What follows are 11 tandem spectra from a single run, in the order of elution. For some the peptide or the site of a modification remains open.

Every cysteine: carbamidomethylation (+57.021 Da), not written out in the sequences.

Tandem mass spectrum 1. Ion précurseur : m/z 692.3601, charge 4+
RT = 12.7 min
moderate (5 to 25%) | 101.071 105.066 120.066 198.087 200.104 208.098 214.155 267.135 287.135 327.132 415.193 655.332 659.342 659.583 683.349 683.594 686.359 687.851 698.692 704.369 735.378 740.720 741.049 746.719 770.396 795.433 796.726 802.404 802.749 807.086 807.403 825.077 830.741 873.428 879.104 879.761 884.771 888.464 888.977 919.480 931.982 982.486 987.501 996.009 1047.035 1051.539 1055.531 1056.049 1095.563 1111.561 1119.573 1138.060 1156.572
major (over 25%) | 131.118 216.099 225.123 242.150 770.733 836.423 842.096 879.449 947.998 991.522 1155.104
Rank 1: LQSQAQQSGAQQTKKDKDKKNASFT with an M+1 precursor, highly likely
Molecular formula: C115H193N37O42; Organism: Homo sapiens; Precursor neutral mass: 2765.411 Da (M+1 peak)
Peaks accounted for: {"immonium Q": 101.071, "y1": 120.066, "int. SGA-H2O": 198.087, "a2": 214.155, "int. SGA": 216.099, "b2-NH3": 225.123, "b2": 242.150, "y2": 267.135, "int. SQA": 287.135, "int. QSQA": 415.193, "parent-NH3⁴⁺": 687.851, "y20³⁺": 746.719, "y21³⁺": 770.396, "y21³⁺+i": 770.733, "y7": 795.433, "y23³⁺": 842.096, "y24³⁺": 884.771, "y16²⁺": 919.480, "y17²⁺": 947.998, "y18²⁺": 991.522, "y19-NH3²⁺": 1047.035, "y19²⁺": 1055.531, "y20²⁺": 1119.573, "y21²⁺": 1155.104}

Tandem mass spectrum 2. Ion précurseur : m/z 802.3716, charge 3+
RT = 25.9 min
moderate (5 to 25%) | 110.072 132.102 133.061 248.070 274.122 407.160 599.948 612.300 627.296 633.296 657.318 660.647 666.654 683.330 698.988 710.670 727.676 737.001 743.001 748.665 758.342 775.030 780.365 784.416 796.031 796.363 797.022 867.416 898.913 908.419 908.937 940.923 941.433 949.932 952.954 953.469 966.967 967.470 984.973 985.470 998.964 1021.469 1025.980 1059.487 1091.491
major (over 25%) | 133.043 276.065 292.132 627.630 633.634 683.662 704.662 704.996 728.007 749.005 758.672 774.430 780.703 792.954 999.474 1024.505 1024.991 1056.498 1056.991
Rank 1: ISHRSTVASCM(ox)HRQETVDCL with an M+2 precursor, about even
Precursor neutral mass: 2404.093 Da (M+2 peak)
Peaks accounted for: {"immonium H": 110.072, "y1": 132.102, "immonium C(cam)": 133.043, "y2-H2O": 274.122, "y2": 292.132, "y3": 407.160, "parent-CH4SO³⁺": 780.365, "parent-CH4SO³⁺+i": 780.703, "parent-NH3³⁺": 796.031, "parent-NH3³⁺+i": 796.363, "b15²⁺": 898.913, "b16-NH3²⁺": 940.923, "b17²⁺": 998.964, "b18²⁺": 1056.498, "b18²⁺+i": 1056.991}

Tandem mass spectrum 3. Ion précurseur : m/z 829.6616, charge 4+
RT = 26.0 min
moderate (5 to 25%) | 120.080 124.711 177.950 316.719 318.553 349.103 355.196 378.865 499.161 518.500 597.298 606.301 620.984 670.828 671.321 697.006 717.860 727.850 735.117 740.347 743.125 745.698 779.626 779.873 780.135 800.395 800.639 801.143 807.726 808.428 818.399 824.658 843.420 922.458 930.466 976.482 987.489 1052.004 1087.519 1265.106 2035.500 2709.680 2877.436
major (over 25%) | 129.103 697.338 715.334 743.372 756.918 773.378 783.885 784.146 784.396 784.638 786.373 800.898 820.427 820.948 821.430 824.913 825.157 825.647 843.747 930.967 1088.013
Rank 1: DRDVASAAPEKAENPAGHGSKEVKGKTHTYY with an M+2 precursor, highly likely
Molecular formula: C142H221N43O49; Organism: Homo sapiens; Precursor neutral mass: 3314.617 Da (M+2 peak)
Peaks accounted for: {"int. PEK": 355.196, "b12-H2O²⁺": 597.298, "b12²⁺": 606.301, "b13²⁺": 670.828, "b21³⁺": 697.006, "b7-H2O": 697.338, "b7": 715.334, "b14²⁺": 727.850, "b8": 786.373, "y30⁴⁺": 800.395, "y30⁴⁺+i": 800.639, "parent-H2O⁴⁺": 824.658, "parent-NH3⁴⁺": 824.913, "parent-NH3⁴⁺+i": 825.157, "y23³⁺": 843.420, "y23³⁺+i": 843.747, "y17²⁺": 930.466, "y17²⁺+i": 930.967, "y28³⁺": 976.482, "y18²⁺": 987.489, "y19²⁺": 1052.004, "y20²⁺": 1087.519, "y20²⁺+i": 1088.013}

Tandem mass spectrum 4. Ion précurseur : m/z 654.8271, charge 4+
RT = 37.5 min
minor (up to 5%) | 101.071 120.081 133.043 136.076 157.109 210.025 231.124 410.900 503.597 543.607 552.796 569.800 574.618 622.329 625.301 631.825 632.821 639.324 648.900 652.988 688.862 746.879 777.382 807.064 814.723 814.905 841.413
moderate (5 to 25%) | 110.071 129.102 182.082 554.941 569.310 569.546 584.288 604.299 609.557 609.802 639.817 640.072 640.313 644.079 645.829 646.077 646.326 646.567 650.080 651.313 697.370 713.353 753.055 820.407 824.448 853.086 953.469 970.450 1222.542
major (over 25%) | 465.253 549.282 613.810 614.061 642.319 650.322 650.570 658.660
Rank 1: RELQDAQEHDARGRSIAIARCY with an M+1 precursor, highly likely
Molecular formula: C107H175N39O36S; Organism: Homo sapiens; Precursor neutral mass: 2615.279 Da (M+1 peak)
Peaks accounted for: {"immonium Q": 101.071, "immonium H": 110.071, "immonium C(cam)": 133.043, "immonium Y": 136.076, "y1": 182.082, "y12³⁺": 465.253, "y13³⁺": 503.597, "y14³⁺": 549.282, "b14³⁺": 554.941, "b5-NH3": 625.301, "b5": 642.319, "parent-H2O⁴⁺": 650.080, "parent-NH3⁴⁺": 650.322, "parent-NH3⁴⁺+i": 650.570, "y17³⁺": 658.660, "y12-NH3²⁺": 688.862, "y12²⁺": 697.370, "b6": 713.353, "y20³⁺": 777.382, "y14-NH3²⁺": 814.905, "y21³⁺": 820.407, "b7": 841.413, "y8": 953.469, "b8": 970.450, "b10": 1222.542}

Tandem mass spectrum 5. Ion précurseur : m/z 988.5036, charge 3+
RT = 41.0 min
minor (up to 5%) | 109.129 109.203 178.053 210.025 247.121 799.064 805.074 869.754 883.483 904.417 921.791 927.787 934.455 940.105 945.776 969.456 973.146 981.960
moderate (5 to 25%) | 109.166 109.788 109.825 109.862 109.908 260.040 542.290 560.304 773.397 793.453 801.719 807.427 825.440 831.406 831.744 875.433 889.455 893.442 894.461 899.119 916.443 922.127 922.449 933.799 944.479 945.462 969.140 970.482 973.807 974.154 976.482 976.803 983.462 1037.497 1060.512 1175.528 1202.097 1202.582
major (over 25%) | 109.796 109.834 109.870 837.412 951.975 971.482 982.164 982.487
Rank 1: KSTKDSLERQRSELEDRHQADIASY with an M+1 precursor, highly likely
Molecular formula: C122H200N40O46; Organism: Homo sapiens; Precursor neutral mass: 2962.489 Da (M+1 peak)
Peaks accounted for: {"b5-H2O": 542.290, "b5": 560.304, "b13²⁺": 773.397, "b8": 889.455, "b15²⁺": 894.461, "y8": 904.417, "y23³⁺": 916.443, "y24³⁺": 945.462, "b16²⁺": 951.975, "parent-H2O³⁺": 982.164, "parent-NH3³⁺": 982.487, "y17²⁺": 1037.497, "y9": 1060.512, "y10": 1175.528, "y20²⁺": 1202.097}

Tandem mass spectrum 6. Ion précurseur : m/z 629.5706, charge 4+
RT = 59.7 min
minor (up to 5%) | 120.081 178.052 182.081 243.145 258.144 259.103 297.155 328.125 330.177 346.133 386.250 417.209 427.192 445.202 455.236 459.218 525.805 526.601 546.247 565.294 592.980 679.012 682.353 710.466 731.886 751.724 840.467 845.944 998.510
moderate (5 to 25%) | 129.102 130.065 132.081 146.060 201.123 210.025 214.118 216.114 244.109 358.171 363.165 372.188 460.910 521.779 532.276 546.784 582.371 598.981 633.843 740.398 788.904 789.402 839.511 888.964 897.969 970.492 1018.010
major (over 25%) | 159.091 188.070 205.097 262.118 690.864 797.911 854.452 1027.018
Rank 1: RKTPVKEPNSENVDISSGGGVTGW with an M+1 precursor, almost certain
Molecular formula: C107H172N32O38; Organism: Homo sapiens; Precursor neutral mass: 2514.253 Da (M+1 peak)
Peaks accounted for: {"immonium W": 159.091, "int. IS": 201.123, "y1": 205.097, "int. NV": 214.118, "y2-H2O": 244.109, "int. KE": 258.144, "int. SGGG": 259.103, "y2": 262.118, "y3": 363.165, "b3": 386.250, "b12³⁺": 460.910, "b9²⁺": 525.805, "b14³⁺": 532.276, "b5": 582.371, "b16³⁺": 598.981, "b11²⁺": 633.843, "b12-NH3²⁺": 682.353, "b12²⁺": 690.864, "b6": 710.466, "b13-NH3²⁺": 731.886, "b13²⁺": 740.398, "b22³⁺": 751.724, "b14-H2O²⁺": 788.904, "b14-NH3²⁺": 789.402, "b14²⁺": 797.911, "b7": 839.511, "b15-NH3²⁺": 845.944, "b15²⁺": 854.452, "b16-H2O²⁺": 888.964, "b16²⁺": 897.969, "b19²⁺": 998.510, "b20-H2O²⁺": 1018.010, "b20²⁺": 1027.018}

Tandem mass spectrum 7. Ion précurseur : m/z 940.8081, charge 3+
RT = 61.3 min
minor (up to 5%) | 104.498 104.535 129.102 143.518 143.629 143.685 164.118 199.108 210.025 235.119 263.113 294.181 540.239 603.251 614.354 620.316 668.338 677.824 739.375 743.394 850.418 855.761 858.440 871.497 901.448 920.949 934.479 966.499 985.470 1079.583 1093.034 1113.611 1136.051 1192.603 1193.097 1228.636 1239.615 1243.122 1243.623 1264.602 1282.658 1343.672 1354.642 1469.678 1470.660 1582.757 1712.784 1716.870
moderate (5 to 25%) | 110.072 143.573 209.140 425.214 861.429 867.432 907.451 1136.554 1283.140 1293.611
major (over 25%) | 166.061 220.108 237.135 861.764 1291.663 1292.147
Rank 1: VHPTLSSKEKEIDDCLVQAKDRSY with an M+2 precursor, almost certain
Molecular formula: C120H196N34O42S; Organism: Homo sapiens; Precursor neutral mass: 2819.402 Da (M+2 peak)
Peaks accounted for: {"immonium H": 110.072, "int. PT": 199.108, "a2": 209.140, "int. HP": 235.119, "b2": 237.135, "y3": 425.214, "y4": 540.239, "int. PTLSSK": 614.354, "y10²⁺": 620.316, "y5": 668.338, "y11²⁺": 677.824, "y6": 739.375, "y22³⁺": 861.429, "y22³⁺+i": 861.764, "y7": 867.432, "y8": 966.499, "y9": 1079.583, "y19²⁺": 1136.051, "y19²⁺+i": 1136.554, "y20²⁺": 1192.603, "y20²⁺+i": 1193.097, "y10": 1239.615, "y21²⁺": 1243.122, "y21²⁺+i": 1243.623, "y22-NH3²⁺": 1283.140, "y11": 1354.642, "y12": 1469.678, "y13": 1582.757}

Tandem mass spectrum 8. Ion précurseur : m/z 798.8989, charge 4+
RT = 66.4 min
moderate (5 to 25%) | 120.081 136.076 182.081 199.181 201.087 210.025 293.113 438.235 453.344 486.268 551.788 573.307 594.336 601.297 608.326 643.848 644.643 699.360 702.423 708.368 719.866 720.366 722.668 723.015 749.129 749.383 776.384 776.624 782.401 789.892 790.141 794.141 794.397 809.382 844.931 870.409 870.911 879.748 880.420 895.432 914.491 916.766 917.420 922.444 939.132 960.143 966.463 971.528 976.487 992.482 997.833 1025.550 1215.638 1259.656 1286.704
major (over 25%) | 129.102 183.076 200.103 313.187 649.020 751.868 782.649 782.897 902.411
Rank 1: AQLIQDKLDAYKADDPTM(ox)GEGPDKARSQL with an M+2 precursor, highly likely
Molecular formula: C135H220N38O49S; Organism: Homo sapiens; Precursor neutral mass: 3191.566 Da (M+2 peak)
Peaks accounted for: {"immonium Y": 136.076, "b2-NH3": 183.076, "b2": 200.103, "b3": 313.187, "y9²⁺": 486.268, "y18³⁺": 644.643, "y6": 702.423, "y14-CH4SO²⁺": 719.866, "y14-CH4SO²⁺+i": 720.366, "y20³⁺": 722.668, "y14²⁺": 751.868, "parent-CH4SO⁴⁺": 782.401, "parent-CH4SO⁴⁺+i": 782.649, "parent-CH4SO⁴⁺+2i": 782.897, "parent-NH3⁴⁺": 794.141, "parent-NH3⁴⁺+i": 794.397, "y15²⁺": 809.382, "b15²⁺": 844.931, "y17-CH4SO²⁺": 870.409, "y17-CH4SO²⁺+i": 870.911, "y24³⁺": 879.748, "y17²⁺": 902.411, "y8": 914.491, "y25³⁺": 922.444, "y26³⁺": 960.143, "y18²⁺": 966.463, "y9": 971.528, "y27³⁺": 997.833, "b9": 1025.550, "b11": 1259.656}

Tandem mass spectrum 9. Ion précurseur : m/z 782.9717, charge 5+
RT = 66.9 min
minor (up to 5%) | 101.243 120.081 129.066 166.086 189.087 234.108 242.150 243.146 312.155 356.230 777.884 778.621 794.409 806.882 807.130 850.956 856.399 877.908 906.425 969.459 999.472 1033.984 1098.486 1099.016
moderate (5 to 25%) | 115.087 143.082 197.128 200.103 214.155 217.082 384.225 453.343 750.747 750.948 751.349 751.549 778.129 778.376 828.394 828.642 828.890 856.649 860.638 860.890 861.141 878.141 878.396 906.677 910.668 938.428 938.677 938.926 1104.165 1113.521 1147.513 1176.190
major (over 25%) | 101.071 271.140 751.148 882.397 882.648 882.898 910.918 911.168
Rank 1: AAQISESDLNERSANKEESEKERPEEQGPRMAFF with an M+1 precursor, about even
Precursor neutral mass: 3909.822 Da (M+1 peak)
Peaks accounted for: {"immonium Q": 101.071, "a2": 115.087, "immonium F": 120.081, "b2": 143.082, "y1": 166.086, "a3": 243.146, "b3": 271.140, "a4": 356.230, "b4": 384.225, "y6-NH3": 751.349, "y16²⁺": 969.459, "y17²⁺": 1033.984, "y18²⁺": 1098.486, "y30³⁺": 1176.190}

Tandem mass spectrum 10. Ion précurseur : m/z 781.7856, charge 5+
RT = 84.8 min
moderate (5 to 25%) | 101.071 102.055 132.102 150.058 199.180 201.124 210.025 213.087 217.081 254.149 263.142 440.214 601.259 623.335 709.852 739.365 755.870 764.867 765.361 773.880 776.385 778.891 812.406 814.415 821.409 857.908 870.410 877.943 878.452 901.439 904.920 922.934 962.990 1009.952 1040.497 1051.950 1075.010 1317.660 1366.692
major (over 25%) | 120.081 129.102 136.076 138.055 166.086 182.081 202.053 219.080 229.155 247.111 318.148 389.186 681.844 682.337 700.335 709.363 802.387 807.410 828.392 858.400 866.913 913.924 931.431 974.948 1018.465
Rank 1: AM(ox)VAPDVQIEDGKGTILISSEEGETEANNHKKLSEF with an M+2 precursor, almost certain
Molecular formula: C166H268N44O62S; Organism: Homo sapiens; Precursor neutral mass: 3903.892 Da (M+2 peak)
Peaks accounted for: {"immonium Q": 101.071, "immonium E": 102.055, "immonium F": 120.081, "y1": 166.086, "int. IS": 201.124, "int. PD": 213.087, "int. SE": 217.081, "b2": 219.080, "int. M(ox)V": 247.111, "b3-CH4SO": 254.149, "b3": 318.148, "b4": 389.186, "int. PDVQ": 440.214, "b6": 601.259, "y5": 623.335, "int. PDVQIE": 682.337, "b7": 700.335, "y12²⁺": 709.363, "b15-H2O²⁺": 755.870, "b15²⁺": 764.867, "y13-NH3²⁺": 765.361, "y13²⁺": 773.880, "y14²⁺": 802.387, "b16-H2O²⁺": 812.406, "b16²⁺": 821.409, "b8": 828.392, "y15-H2O²⁺": 857.908, "y15-NH3²⁺": 858.400, "y15²⁺": 866.913, "b17²⁺": 877.943, "b17²⁺+i": 878.452, "y16²⁺": 931.431, "y17²⁺": 974.948, "y18-NH3²⁺": 1009.952, "y18²⁺": 1018.465, "y19²⁺": 1075.010}

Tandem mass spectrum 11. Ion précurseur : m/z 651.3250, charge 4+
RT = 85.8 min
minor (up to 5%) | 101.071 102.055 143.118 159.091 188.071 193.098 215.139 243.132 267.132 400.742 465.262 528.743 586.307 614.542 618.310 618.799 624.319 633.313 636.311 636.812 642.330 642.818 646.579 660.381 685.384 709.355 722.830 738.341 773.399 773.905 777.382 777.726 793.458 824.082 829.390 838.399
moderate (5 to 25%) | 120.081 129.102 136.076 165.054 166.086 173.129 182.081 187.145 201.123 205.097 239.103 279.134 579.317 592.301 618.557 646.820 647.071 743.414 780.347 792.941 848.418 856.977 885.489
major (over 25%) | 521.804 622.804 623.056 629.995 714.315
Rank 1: RDAQQDARDKMEDIERQVREL with an M+1 precursor, highly likely
Molecular formula: C104H177N37O39S; Organism: Homo sapiens; Precursor neutral mass: 2601.271 Da (M+1 peak)
Peaks accounted for: {"immonium Q": 101.071, "immonium E": 102.055, "y2-H2O": 243.132, "y6²⁺": 400.742, "y7²⁺": 465.262, "y8²⁺": 521.804, "b9²⁺": 528.743, "y9²⁺": 579.317, "y15³⁺": 629.995, "parent-H2O⁴⁺": 646.579, "parent-NH3⁴⁺": 646.820, "parent-NH3⁴⁺+i": 647.071, "y11²⁺": 709.355, "b6": 714.315, "b12²⁺": 722.830, "y12²⁺": 773.399, "y12²⁺+i": 773.905, "y19³⁺": 777.382, "b13²⁺": 780.347}

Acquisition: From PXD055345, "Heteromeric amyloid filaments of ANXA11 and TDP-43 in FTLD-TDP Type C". Source organism: Homo sapiens. Conditions of this sample: material: prefrontal cortex, sarkosyl-insoluble filament extract; clinical group: FTLD-TDP type C; extract: sarkosyl-insoluble, chymotrypsin digest; fraction: 3. Protein cleavage by chymotrypsin. Run on Q Exactive Plus, fragmented with HCD.